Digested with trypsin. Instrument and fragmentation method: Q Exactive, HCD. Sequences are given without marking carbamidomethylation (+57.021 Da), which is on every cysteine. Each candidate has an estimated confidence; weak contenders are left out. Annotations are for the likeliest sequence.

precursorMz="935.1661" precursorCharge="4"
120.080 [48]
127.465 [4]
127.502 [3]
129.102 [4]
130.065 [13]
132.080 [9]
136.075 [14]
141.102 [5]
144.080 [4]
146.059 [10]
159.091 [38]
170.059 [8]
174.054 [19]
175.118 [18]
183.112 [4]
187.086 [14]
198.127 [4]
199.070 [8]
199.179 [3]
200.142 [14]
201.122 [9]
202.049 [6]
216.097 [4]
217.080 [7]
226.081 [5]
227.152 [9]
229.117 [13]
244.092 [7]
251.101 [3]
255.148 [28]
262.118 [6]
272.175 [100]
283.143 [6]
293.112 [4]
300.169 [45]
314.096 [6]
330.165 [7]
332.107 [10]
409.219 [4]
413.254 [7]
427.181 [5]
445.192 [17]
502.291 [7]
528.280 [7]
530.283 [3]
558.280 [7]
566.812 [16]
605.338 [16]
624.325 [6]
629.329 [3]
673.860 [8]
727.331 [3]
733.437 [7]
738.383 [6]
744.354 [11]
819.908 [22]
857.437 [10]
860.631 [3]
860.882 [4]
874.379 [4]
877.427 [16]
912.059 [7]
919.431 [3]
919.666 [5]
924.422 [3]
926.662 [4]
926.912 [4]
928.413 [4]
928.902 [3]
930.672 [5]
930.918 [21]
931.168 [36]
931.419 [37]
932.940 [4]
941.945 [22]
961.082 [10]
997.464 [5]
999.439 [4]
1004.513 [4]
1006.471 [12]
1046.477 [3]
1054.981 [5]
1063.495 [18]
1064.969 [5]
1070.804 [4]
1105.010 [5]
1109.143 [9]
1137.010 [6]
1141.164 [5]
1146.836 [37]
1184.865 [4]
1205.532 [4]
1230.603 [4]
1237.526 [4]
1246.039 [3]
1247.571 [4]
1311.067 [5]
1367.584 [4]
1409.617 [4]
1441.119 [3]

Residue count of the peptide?
Length: 29 residues.

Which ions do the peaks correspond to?
120.080 -> imm F, 136.075 -> imm Y, 159.091 -> imm W, 175.118 -> y1, 199.070 -> internal DT-H2O, 201.122 -> internal LD-CO, 216.097 -> internal NE-CO, 217.080 -> internal DT, 226.081 -> internal NE-H2O, 229.117 -> internal LD, 244.092 -> internal NE, 262.118 -> internal FN, 272.175 -> a2, 293.112 -> internal YE, 300.169 -> b2, 314.096 -> internal DTD-H2O, 330.165 -> internal LDT, 332.107 -> internal DTD, 409.219 -> y3, 413.254 -> b3, 445.192 -> internal LDTD, 502.291 -> y8++, 528.280 -> b4, 566.812 -> y9++, 605.338 -> y5, 624.325 -> y10++, 629.329 -> b5, 673.860 -> y11++, 733.437 -> y6, 738.383 -> y12++, 744.354 -> b6, 819.908 -> y13++, 857.437 -> b7, 877.427 -> y14++, 912.059 -> y21+++, 930.672 -> precursor-H2O++++, 930.918 -> precursor-NH3++++, 931.168 -> precursor-NH3++++ isotope, 931.419 -> precursor-NH3++++ 2nd isotope, 932.940 -> y15-H2O++, 941.945 -> y15++, 961.082 -> y22+++, 997.464 -> y16-H2O++, 1004.513 -> b8, 1006.471 -> y16++, 1054.981 -> y17-NH3++, 1063.495 -> y17++, 1070.804 -> y25+++, 1105.010 -> y18-CH4SO++, 1109.143 -> y26+++, 1137.010 -> y18++, 1146.836 -> y27+++, 1237.526 -> y19-NH3++, 1246.039 -> y19++, 1367.584 -> y21++, 1441.119 -> y22++

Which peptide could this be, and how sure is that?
{"WILDTDIFNEW[Dioxidation]M[Oxidation]NEEDYEVDENRKPVSFR": "90%"}